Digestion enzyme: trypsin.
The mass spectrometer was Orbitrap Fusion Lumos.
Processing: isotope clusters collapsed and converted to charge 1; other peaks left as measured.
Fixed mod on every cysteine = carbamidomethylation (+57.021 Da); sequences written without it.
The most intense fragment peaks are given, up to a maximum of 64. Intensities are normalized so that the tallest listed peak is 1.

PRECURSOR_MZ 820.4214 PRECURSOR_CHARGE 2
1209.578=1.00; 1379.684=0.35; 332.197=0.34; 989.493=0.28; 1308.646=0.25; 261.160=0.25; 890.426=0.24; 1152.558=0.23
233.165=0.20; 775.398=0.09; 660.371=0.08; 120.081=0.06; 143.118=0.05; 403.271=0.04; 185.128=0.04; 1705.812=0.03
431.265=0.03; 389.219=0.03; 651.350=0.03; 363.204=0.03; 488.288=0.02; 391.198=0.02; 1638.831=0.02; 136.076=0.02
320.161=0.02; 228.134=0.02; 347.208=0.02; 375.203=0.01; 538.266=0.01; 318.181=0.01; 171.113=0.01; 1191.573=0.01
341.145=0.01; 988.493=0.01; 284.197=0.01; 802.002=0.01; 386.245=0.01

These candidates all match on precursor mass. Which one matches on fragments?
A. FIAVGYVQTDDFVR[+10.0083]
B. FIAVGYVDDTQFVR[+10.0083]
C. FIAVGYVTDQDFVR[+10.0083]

Answer: B
Matched fragment ions of the b and y series: 13 for A, 15 for B and 13 for C.

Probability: 99%
Annotation:
185.128,y1 +R[+10.0083]
284.197,y2 +V
660.371,y5 +TQF
775.398,y6 +D
890.426,y7 +D
989.493,y8 +V
1152.558,y9 +Y
1308.646,y11 +VG
1379.684,y12 +A
261.160,b2 +FI
332.197,b3 +A
431.265,b4 +V
488.288,b5 +G
651.350,b6 +Y
1209.578,b11
1191.573,b11-H2O
233.165,a2
403.271,a4
143.118,AV-CO internal
171.113,AV internal
228.134,AVG internal
320.161,VGY internal
375.203,QFV internal
391.198,AVGY internal
120.081,imm(F)
136.076,imm(Y)